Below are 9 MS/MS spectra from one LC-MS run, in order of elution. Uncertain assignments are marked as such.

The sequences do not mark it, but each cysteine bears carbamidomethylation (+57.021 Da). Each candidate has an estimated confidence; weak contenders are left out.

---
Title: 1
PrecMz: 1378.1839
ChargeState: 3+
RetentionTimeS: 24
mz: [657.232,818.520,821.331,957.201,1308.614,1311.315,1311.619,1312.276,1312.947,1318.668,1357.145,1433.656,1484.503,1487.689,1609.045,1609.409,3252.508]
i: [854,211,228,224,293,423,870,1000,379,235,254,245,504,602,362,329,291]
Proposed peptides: unknown

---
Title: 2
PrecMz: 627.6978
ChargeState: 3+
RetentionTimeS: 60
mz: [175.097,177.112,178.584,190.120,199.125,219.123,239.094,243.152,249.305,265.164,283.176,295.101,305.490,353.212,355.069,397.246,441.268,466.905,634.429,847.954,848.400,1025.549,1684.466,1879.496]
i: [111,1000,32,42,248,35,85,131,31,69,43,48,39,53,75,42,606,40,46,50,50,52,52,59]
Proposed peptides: unassigned

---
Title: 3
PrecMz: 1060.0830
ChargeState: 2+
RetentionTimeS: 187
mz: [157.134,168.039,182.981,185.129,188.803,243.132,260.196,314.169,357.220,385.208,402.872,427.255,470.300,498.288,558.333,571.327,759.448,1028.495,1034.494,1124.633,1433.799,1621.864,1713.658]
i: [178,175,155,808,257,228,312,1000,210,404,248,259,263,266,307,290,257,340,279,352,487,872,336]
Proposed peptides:
  ALELASTAQEELLFETILK (90%)
Calculated monoisotopic mass: 2118.1460 Da | Bond coverage: 6 of 18 | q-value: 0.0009 | From protein: Phosphotransacetylase (Pta) (HP_0905, O25563) | Protein positions: 65-83 | Taxon: Helicobacter pylori
Fragment assignments: 260.196 [y2], 1433.799 [y12], 1621.864 [y14], 185.129 [b2], 314.169 [b3], 427.255 [b4], 498.288 [b5], 157.134 [a2], 470.300 [a5], 243.132 [LE internal]

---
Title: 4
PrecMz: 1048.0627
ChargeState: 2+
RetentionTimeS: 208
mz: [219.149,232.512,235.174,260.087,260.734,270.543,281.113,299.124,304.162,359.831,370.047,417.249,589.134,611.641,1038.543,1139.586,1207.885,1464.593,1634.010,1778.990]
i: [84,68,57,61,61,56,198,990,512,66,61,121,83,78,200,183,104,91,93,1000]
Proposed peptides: unassigned

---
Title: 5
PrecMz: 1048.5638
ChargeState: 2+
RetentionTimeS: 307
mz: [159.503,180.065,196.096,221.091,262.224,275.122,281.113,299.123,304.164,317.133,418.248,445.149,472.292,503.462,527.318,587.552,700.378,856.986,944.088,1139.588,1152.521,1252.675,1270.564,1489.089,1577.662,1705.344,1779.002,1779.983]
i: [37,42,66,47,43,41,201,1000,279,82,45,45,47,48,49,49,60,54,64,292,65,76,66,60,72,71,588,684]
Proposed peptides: no peptide assigned

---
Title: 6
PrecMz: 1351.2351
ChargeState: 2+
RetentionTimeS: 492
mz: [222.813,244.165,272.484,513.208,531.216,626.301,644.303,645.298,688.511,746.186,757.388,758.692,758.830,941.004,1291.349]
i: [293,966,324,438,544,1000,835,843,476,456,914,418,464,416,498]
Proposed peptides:
  DVESITDAFLLRLGQFKLYTFPK (45%)
  none of these (55%)
Fragment assignments: 244.165 [y2], 645.298 [b6], 757.388 [b14-NH3 2+]

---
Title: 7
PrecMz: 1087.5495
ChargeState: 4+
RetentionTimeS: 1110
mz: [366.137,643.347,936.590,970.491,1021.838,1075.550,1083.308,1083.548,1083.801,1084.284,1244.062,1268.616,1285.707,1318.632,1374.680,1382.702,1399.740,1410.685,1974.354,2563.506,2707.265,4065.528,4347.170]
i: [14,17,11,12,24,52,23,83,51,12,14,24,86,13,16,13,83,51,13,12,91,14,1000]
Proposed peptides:
  KVGIFNYITQFVNTHQEEEDENALKNPLSEALEGLTQK (60%)
  none of these (40%)
Fragment assignments: 1075.550 [y10], 1285.707 [y12], 643.347 [y12 2+], 1399.740 [y13], 1318.632 [b22 2+], 2707.265 [b23], 1410.685 [b24 2+], 1382.702 [y13-NH3], 1083.308 [precursor-NH3 4+], 4347.170 [precursor]

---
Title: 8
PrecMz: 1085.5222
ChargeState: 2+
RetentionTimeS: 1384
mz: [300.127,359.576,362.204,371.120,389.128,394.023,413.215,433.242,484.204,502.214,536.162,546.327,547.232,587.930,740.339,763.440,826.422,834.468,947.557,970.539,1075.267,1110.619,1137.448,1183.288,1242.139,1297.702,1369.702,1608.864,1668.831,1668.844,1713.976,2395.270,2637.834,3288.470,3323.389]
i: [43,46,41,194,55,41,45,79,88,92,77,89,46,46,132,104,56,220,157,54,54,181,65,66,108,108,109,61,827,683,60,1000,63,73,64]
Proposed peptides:
  IDDGTPSDCVYLAINELFK (90%)
Calculated monoisotopic mass: 2169.0300 Da | Bond coverage: 5 of 18 | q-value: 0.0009 | From protein: 5'-nucleotidase SurE (surE, O25584) | Protein positions: 67-85 | Taxon: Helicobacter pylori
Fragment assignments: 763.440 [y6], 834.468 [y7], 947.557 [y8], 1110.619 [y9], 1668.831 [y14], 502.214 [b5], 484.204 [b5-H2O], 389.128 [DDGT internal]

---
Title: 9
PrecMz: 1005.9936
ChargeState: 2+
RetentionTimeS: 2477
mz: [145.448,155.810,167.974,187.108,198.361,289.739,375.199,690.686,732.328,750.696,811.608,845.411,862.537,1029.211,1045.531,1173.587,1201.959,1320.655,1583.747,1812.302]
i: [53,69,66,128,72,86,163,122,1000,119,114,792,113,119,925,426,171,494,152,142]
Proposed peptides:
  SVLEDFFQSLINQDEAR (90%)
Calculated monoisotopic mass: 2009.9694 Da | Bond coverage: 7 of 16 | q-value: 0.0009
Fragment assignments: 375.199 [y3], 732.328 [y6], 845.411 [y7], 1045.531 [y9], 1173.587 [y10], 1320.655 [y11], 187.108 [b2]

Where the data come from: Conditions of this sample: organism: Helicobacter pylori. Cleavage enzyme: trypsin.